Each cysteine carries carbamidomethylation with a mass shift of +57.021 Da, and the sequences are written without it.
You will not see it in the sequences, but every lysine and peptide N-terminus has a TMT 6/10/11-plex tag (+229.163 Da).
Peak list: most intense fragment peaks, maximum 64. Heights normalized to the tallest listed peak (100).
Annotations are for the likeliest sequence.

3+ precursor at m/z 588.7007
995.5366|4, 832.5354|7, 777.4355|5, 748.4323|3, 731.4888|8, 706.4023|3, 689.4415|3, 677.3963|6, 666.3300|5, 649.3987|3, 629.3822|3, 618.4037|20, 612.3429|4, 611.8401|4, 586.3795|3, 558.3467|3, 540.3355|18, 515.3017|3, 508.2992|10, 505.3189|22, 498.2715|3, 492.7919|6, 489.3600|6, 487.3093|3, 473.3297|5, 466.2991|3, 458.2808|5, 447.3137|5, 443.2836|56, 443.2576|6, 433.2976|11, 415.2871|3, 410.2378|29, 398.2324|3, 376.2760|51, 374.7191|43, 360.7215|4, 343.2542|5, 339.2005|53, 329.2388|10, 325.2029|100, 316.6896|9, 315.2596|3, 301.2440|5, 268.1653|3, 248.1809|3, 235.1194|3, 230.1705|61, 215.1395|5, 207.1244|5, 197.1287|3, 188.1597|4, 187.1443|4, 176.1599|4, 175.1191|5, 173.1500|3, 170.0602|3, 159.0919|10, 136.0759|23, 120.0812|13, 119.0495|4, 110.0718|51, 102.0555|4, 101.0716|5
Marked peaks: 376.2760 -> y1+, 505.3189 -> y2+, 618.4037 -> y3+, 731.4888 -> y4+, 832.5354 -> y5+, 329.2388 -> b1+, 443.2836 -> b2+, 540.3355 -> b3+, 677.3963 -> b4+, 339.2005 -> b4++, 748.4323 -> b5+, 374.7191 -> b5++, 410.2378 -> b6++, 487.3093 -> y2-H2O+, 508.2992 -> b8-H2O++, 301.2440 -> a1+, 415.2871 -> a2+, 649.3987 -> a4+, 187.1443 -> int. LT-CO, 197.1287 -> int. LT-H2O, 207.1244 -> int. PH-CO, 215.1395 -> int. LT, 235.1194 -> int. PH, 102.0555 -> Imm-E, 110.0718 -> Imm-H, 230.1705 -> whole tag
Best candidate: VNPHAALTLLEK
Confidence: very high, 99%
Could also be: n/a
Modified residues: only the fixed ones
Calculated monoisotopic mass: 1763.0711 Da
Error: +5.2 ppm
Intensity explained: 62%
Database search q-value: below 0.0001
Protein match: Exocyst complex component 6 (Exoc6, Q8R313)
Residues: 748-759
Neutral mass: 1763.080 Da

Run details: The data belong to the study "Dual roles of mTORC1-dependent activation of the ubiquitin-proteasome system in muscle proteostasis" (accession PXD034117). The sample comes from Mus musculus. Sample details: material: skeletal muscle. The peptides come from proteins digested with trypsin. Instrument of acquisition: Q Exactive HF.